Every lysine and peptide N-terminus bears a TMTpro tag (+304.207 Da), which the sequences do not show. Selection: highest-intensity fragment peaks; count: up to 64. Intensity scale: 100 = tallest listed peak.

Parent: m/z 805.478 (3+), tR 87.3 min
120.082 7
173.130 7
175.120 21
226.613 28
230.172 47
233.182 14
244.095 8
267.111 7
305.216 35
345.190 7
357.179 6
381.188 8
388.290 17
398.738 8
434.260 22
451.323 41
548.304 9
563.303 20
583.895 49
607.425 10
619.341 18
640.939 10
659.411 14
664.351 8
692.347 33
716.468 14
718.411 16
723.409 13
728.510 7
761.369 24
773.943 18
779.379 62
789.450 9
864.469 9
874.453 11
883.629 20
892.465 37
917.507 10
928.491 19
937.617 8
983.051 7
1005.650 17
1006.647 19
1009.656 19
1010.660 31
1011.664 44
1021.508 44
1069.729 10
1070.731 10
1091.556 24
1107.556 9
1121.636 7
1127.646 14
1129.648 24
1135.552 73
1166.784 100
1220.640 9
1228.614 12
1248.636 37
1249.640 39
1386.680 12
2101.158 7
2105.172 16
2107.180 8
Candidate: EEESLENIPSVKK (99%)
Mods: only the fixed ones
Molecular formula: C88[13C]21H183N19[15N]6O34
Share of listed intensity explained: 55%
Backbone bonds with an ion: 11 of 12
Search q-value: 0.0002
Protein: Rab3 GTPase-activating protein catalytic subunit (Rab3gap1, Q80UJ7)
Location: 794-806
Species: Mus musculus
Observed mass: 2413.412 Da
What each peak is: 1166.78 [y5], 1135.55 [b7], 779.38 [b4], 583.90 [y5²⁺], 1021.51 [b6], 451.32 [y1], 1249.64 [b8 iso1], 1248.64 [b8], 892.47 [b5], 305.22 [whole tag], 692.35 [b3], 761.37 [b4-H2O], 434.26 [b1], 563.30 [b2], 883.63 [y2], 716.47 [int(PSVK)], 874.45 [b5-H2O], 1070.73 [y4 iso1], 1069.73 [y4], 1220.64 [a8], 864.47 [a5], 1107.56 [a7], 244.10 [int(EN)], 664.35 [a3], 357.18 [int(LEN)]

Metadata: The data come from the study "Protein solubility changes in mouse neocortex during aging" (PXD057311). Derived from Mus musculus. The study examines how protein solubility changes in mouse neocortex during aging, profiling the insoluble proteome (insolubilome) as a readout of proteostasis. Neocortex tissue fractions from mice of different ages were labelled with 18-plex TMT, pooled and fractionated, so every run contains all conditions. The sample: run type: fraction series; material: neocortex; fraction: basic pH fraction 64. Protein cleavage by trypsin. Fragment spectra were generated by HCD and measured on Orbitrap Exploris 480.